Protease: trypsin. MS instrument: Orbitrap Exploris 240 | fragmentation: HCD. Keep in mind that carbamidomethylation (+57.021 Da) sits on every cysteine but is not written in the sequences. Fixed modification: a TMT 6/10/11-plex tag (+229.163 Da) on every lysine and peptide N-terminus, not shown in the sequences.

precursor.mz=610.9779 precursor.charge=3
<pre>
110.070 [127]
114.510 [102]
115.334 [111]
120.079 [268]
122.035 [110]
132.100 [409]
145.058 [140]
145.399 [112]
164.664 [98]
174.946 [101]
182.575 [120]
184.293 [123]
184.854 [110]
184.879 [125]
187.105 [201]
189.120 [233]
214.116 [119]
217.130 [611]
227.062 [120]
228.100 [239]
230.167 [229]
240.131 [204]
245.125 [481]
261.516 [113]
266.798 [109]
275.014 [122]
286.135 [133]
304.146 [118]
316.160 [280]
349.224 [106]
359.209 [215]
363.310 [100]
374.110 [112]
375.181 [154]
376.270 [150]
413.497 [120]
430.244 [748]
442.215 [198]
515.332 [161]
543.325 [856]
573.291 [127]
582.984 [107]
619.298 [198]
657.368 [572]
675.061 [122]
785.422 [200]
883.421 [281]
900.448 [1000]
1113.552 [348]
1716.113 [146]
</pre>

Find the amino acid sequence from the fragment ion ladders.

The precursor is at m/z 610.9779, its charge is 3+, and its neutral mass is 1829.912 Da.

Start at 19.018 (water plus a proton) and follow the y series from the C-terminus:
y1 132.100: +113.082 = L/I
y2 189.120: +57.020 = G
y3 304.146: +115.026 = tentatively D
y4 375.181: +71.035 = A
y6 619.298: +244.117 = a mass that would fit F + P, or L/I + M
Last y ion to MH+: 1211.62 = a stretch that the mass alone does not identify

From a start of one proton (1.007), the b ions read from the N-terminal end:
b1 359.209: +358.202 = E with the terminal +229.16
b2 430.244: +71.035 = A
b3 543.325: +113.081 = L/I
b4 657.368: +114.043 = N
b5 785.422: +128.054 = Q
b6 900.448: +115.026 = D
b8 1113.552: +213.104 = a mass that would fit G + R, or N + V

Across the two ladders, b 1113.552 to the complement of y 619.298: 99.08 = V

So far the sequence reads EALNQD<213.104>V<244.117>A<115.026>GL, with masses in place of the unread parts. L is written for L/I.

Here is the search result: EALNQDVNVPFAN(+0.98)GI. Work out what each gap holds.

VN accounts for the 213.104 gap (calc. 213.111).
PF accounts for the 244.117 gap (calc. 244.121).
N(+0.98) accounts for the 115.026 gap (calc. 115.027).
Peptide mass: 1829.936 Da (calculated).

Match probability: 0.98
Fragment assignments: F immonium = 120.079, y1 = 132.100, y2 = 189.120, internal VN = 214.116, internal PF-CO = 217.130, whole tag = 230.167, internal PF = 245.125, y3-H2O = 286.135, y3 = 304.146, internal PFA = 316.160, b1 = 359.209, y4 = 375.181, b2 = 430.244, a3 = 515.332, b3 = 543.325, y6 = 619.298, b4 = 657.368, b5 = 785.422, b6-NH3 = 883.421, b6 = 900.448, b8 = 1113.552